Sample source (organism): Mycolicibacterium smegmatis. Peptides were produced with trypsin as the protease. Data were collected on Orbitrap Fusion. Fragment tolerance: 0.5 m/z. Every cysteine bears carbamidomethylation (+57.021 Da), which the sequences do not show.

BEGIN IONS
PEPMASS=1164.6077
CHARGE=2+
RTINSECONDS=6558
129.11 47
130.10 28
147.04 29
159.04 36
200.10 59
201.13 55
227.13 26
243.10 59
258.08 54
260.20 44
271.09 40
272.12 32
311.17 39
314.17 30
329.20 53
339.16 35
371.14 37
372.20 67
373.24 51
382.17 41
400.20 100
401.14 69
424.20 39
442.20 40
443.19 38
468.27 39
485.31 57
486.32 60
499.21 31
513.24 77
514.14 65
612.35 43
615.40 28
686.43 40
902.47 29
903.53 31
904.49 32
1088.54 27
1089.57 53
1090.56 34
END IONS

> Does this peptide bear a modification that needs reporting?
No.

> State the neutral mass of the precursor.
With 1.00728 as the proton mass, (m/z − 1.00728) × 2 = 2327.201 Da.

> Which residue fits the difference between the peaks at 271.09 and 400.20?
Gap of 129.11 observed, consistent with residue mass 129.04 for glutamate (E).

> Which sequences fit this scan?
* AAGAEIVNTADQVWSEAELLLK [99%]

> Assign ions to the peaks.
400.20 b5, 513.24 b6, 372.20 a5, 486.32 y4, 200.10 b3, 129.11 y1-H2O, 260.20 y2, 612.35 b7, 382.17 b5-H2O, 686.43 y6, 271.09 b4, 468.27 y4-H2O, 159.04 imm(W), 147.04 y1, 902.47 y8, 615.40 y5, 1088.54 y9

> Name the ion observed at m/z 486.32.
Assignment for m/z 486.32: y4, i.e. the last 4 residues (LLLK), charge 1+.

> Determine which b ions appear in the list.
b3, b4, b5, b6 and b7.

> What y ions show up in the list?
y1, y2, y4, y5, y6, y8 and y9.

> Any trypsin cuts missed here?
Missed sites: 0.